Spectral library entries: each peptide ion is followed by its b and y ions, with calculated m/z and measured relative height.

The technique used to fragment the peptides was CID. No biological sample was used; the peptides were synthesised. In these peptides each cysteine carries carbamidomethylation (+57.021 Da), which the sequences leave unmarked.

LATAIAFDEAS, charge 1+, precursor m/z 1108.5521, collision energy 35
357.21 | 1 b4 / 470.30 | 5 b5
541.33 | 11 b6 / 568.22 | 2 y5
639.26 | 9 y6 / 688.40 | 15 b7
752.35 | 6 y7 / 803.43 | 19 b8
823.38 | 2 y8 / 924.43 | 5 y9
932.47 | 49 b9 / 1003.51 | 100 b10

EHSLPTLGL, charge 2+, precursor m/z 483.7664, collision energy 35
189.12 | 47 y2 / 267.11 | 2 b2
302.21 | 19 y3 / 354.14 | 3 b3
389.71 | 11 b7++ / 403.26 | 4 y4
418.22 | 75 b8++ / 467.22 | 32 b4
500.31 | 51 y5 / 564.28 | 2 b5
613.39 | 2 y6 / 665.33 | 25 b6
700.42 | 1 y7 / 778.41 | 100 b7
835.43 | 43 b8

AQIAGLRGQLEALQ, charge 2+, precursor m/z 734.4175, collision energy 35
260.16 | 6 y2 / 313.19 | 1 b3
331.20 | 8 y3 / 355.72 | 1 b7++
504.80 | 3 b10++ / 514.30 | 46 y9++
569.32 | 32 b11++ / 578.33 | 37 y11++
604.84 | 10 b12++ / 634.87 | 34 y12++
661.38 | 54 b13++ / 698.90 | 3 y13++
701.38 | 4 y6 / 710.43 | 3 b7
1008.59 | 4 b10 / 1027.59 | 100 y9
1137.64 | 4 b11 / 1155.65 | 4 y11
1208.67 | 7 b12 / 1321.76 | 21 b13

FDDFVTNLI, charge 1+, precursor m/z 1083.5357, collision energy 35
378.13 | 3 b3 / 460.28 | 4 y4
525.20 | 2 b4 / 559.34 | 3 y5
624.27 | 10 b5 / 706.41 | 3 y6
725.31 | 6 b6 / 821.44 | 24 y7
839.36 | 17 b7 / 936.47 | 2 y8
952.44 | 100 b8

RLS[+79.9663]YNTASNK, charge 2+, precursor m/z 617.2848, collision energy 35
261.16 | 20 y2 / 270.19 | 55 b2
348.19 | 41 y3 / 399.19 | 4 y7++
408.18 | 2 b6++ / 419.22 | 22 y4
437.19 | 3 b3 / 487.21 | 3 b8++
520.27 | 28 y5 / 539.23 | 3 y9++
544.23 | 4 b9++ / 600.25 | 15 b4
634.32 | 19 y6 / 714.30 | 17 b5
797.38 | 100 y7 / 815.34 | 5 b6
886.38 | 16 b7 / 964.38 | 48 y8
973.41 | 13 b8 / 1077.46 | 1 y9
1087.46 | 16 b9

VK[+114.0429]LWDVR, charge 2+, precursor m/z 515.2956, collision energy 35
175.12 | 8 y1 / 274.19 | 100 y2
342.21 | 11 b2 / 389.21 | 6 y3
455.30 | 11 b3 / 465.76 | 10 y6++
575.29 | 16 y4 / 641.38 | 4 b4
688.38 | 50 y5 / 756.40 | 62 b5
855.47 | 2 b6 / 930.52 | 1 y6

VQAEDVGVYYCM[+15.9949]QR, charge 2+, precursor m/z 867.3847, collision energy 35
299.17 | 2 b3 / 428.21 | 3 b4
450.21 | 5 y3 / 543.24 | 9 b5
546.73 | 3 y8++ / 596.27 | 2 y9++
610.24 | 23 y4 / 642.31 | 19 b6
699.33 | 11 b7 / 753.82 | 13 y12++
773.31 | 43 y5 / 798.40 | 48 b8
817.85 | 2 y13++ / 936.37 | 100 y6
961.46 | 19 b9 / 1035.44 | 16 y7
1092.46 | 91 y8 / 1124.53 | 11 b10
1191.53 | 16 y9 / 1284.56 | 4 b11
1306.56 | 13 y10 / 1435.60 | 5 y11
1506.64 | 12 y12 / 1559.65 | 2 b13

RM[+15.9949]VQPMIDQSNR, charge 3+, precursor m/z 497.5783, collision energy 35
175.12 | 3 y1 / 252.63 | 3 y4++
266.14 | 8 b4++ / 289.16 | 6 y2
310.14 | 8 y5++ / 314.67 | 40 b5++
366.69 | 23 y6++ / 376.19 | 18 y3
380.19 | 47 b6++ / 403.21 | 5 b3
432.21 | 3 y7++ / 436.73 | 100 b7++
480.73 | 50 y8++ / 504.25 | 10 y4
531.27 | 38 b4 / 558.27 | 18 b9++
594.30 | 2 y10++ / 601.79 | 20 b10++
619.28 | 68 y5 / 628.32 | 4 b5
658.81 | 5 b11++ / 667.81 | 2 y11++
732.36 | 48 y6 / 759.36 | 25 b6
863.40 | 1 y7 / 872.45 | 7 b7
960.46 | 6 y8 / 987.48 | 1 b8

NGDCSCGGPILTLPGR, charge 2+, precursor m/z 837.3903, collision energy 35
287.10 | 2 b3 / 329.19 | 100 y3
442.28 | 50 y4 / 447.13 | 7 b4
490.80 | 1 y10++ / 534.16 | 4 b5
543.32 | 69 y5 / 614.33 | 1 y12++
656.41 | 69 y6 / 694.19 | 19 b6
751.21 | 10 b7 / 769.49 | 7 y7
780.37 | 10 y15++ / 808.23 | 10 b8
866.55 | 24 y8 / 905.29 | 3 b9
923.57 | 13 y9 / 980.59 | 26 y10
1018.37 | 27 b10 / 1131.46 | 36 b11
1140.62 | 12 y11 / 1227.65 | 12 y12
1232.50 | 31 b12 / 1345.59 | 82 b13
1387.68 | 3 y13 / 1442.64 | 2 b14
1499.66 | 3 b15

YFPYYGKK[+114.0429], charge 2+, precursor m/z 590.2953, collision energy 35
261.16 | 2 y1 / 311.14 | 13 b2
435.23 | 100 y6++ / 446.27 | 3 y3
508.76 | 2 y7++ / 571.26 | 4 b4
609.34 | 6 y4 / 734.32 | 2 b5
772.40 | 3 y5 / 869.45 | 59 y6

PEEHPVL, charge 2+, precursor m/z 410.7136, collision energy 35
132.10 | 2 y1 / 227.10 | 4 b2
231.17 | 2 y2 / 295.63 | 5 b5++
328.22 | 27 y3 / 345.17 | 100 b6++
356.15 | 2 b3 / 465.28 | 5 y4
493.20 | 30 b4 / 590.26 | 3 b5
594.32 | 5 y5 / 689.33 | 8 b6
723.37 | 3 y6